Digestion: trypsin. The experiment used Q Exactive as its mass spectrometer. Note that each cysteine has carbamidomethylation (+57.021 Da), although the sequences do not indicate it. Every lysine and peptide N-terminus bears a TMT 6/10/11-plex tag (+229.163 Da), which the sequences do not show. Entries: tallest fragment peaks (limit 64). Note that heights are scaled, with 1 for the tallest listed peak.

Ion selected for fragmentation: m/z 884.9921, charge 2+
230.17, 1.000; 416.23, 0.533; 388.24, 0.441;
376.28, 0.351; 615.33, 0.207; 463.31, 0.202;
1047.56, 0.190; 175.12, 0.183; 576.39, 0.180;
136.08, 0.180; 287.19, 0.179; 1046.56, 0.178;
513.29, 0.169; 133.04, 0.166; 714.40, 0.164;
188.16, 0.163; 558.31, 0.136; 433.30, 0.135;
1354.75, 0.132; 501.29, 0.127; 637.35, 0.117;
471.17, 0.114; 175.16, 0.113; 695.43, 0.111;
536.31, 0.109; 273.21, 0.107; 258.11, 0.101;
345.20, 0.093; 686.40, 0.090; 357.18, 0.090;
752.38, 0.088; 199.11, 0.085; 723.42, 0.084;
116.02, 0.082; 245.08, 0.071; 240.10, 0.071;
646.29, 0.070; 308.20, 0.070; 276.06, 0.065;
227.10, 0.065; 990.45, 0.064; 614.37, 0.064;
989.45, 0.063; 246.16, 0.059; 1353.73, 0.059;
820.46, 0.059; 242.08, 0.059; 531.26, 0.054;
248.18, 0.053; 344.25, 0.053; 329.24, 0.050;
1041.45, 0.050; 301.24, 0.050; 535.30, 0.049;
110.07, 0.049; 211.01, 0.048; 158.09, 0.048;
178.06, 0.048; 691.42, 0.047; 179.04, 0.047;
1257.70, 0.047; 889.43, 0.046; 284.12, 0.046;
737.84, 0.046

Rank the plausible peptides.
GEPPLPEEDLSK - 99%

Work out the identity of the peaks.
230.17 [whole tag] | 416.23 [b2] | 388.24 [a2] | 376.28 [y1] | 463.31 [y2] | 1047.56 [y7+i] | 576.39 [y3] | 287.19 [b1] | 1046.56 [y7] | 513.29 [b3] | 471.17 [PEED internal] | 695.43 [a5] | 723.42 [b5] | 308.20 [PPL internal] | 1353.73 [y10] | 691.42 [y4]

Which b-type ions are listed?
b1, b2, b3 and b5.